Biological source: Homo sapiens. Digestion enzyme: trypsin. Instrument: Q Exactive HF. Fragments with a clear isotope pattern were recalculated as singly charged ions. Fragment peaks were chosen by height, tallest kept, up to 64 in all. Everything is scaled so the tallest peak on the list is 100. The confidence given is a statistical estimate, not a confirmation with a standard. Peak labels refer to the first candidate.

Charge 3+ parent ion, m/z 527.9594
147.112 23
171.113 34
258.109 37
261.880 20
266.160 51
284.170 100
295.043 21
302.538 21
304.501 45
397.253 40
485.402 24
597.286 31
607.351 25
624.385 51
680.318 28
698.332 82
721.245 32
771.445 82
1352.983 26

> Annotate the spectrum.
y1: 147.112
y2: 284.170
y3: 397.253
y5: 624.385
y6: 771.445
b6: 698.332
y2-18: 266.160
y5-17: 607.351
b6-18: 680.318
a2: 171.113
internal-EQ: 258.109
internal-PLEQE: 597.286

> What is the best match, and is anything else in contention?
TPLEQEIFNLLHK
Estimated probability: 99%

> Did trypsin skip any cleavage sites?
None were missed.